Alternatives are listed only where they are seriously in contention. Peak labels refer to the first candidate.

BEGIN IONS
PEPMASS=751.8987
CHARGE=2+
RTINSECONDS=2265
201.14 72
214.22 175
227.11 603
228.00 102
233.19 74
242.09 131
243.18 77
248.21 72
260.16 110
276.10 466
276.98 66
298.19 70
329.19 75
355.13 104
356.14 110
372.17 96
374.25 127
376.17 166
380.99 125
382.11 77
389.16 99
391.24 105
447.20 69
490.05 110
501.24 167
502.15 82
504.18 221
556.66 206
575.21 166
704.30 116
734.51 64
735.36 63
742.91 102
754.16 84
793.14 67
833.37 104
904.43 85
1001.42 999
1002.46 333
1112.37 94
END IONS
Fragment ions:
mz,ion
1001.42,y11
227.11,b2
1002.46,y11 13C
504.18,y6
501.24,y11 2+
575.21,y7
376.17,y4
374.25,b3
704.30,y8
356.14,b3-H2O
833.37,y9
742.91,parent-H2O 2+
1112.37,y12-NH3
904.43,y10
248.21,y2
447.20,y5
Leading candidate: LLFQPAEEAGAGATK
Confidence: very strong
Mods: none
Chemical formula: C67H107N17O22
Theoretical neutral mass: 1501.7777 Da
Precursor mass error: +3.5 ppm
Cleavages seen: 11 of 14
Organism: Bacillus subtilis
Residues whose order the peaks leave open: G12-A13, T14-K15

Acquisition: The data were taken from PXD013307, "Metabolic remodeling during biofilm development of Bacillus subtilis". The origin of the sample is Bacillus subtilis subsp. subtilis NCIB 3610 = ATCC 6051 = DSM 10. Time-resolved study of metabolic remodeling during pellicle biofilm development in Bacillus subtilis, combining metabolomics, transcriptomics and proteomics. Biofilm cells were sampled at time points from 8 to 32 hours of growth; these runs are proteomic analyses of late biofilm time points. The sample: strain: NCIB 3610; material: pellicle biofilm cells; time: 28 h. Digested with trypsin. Fragmented by HCD. Expect fragment mass errors of up to 0.5 m/z.